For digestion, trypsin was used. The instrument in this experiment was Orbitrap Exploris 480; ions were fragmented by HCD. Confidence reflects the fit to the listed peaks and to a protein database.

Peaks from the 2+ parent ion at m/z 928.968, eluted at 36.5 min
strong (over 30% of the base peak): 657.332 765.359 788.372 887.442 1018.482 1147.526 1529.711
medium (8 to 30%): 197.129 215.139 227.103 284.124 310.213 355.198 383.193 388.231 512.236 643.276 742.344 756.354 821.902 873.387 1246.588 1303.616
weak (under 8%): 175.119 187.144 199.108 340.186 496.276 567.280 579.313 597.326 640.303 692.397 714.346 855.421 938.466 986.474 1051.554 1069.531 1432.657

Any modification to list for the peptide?
No, none to report.

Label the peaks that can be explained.
657.332 -> y6, 765.359 -> y14++, 788.372 -> y7, 1147.526 -> y10, 1529.711 -> y14, 887.442 -> y8, 1018.482 -> y9, 1303.616 -> y12, 383.193 -> PEGV internal, 310.213 -> b3-H2O, 512.236 -> PEGVE internal, 197.129 -> b2-H2O, 821.902 -> y15++, 227.103 -> PE internal, 643.276 -> PEGVEM internal, 284.124 -> PEG internal, 388.231 -> y3, 215.139 -> b2, 756.354 -> y14-H2O++, 1246.588 -> y11, 1432.657 -> y13, 199.108 -> PE-CO internal, 187.144 -> a2, 692.397 -> b7-H2O, 340.186 -> LPE internal, 175.119 -> y1, 640.303 -> y6-NH3, 1051.554 -> b10-H2O

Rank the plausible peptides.
ITLPEGVEMVMPGDNVR
Confidence: 0.99
Other contenders: -

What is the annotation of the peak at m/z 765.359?
m/z 765.359 corresponds to y14++, i.e. the last 14 residues (PEGVEMVMPGDNVR), charge 2+.

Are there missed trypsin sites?
There are none.

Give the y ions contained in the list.
y1, y3, y6, y7, y8, y9, y10, y11, y12, y13, y14 and y15.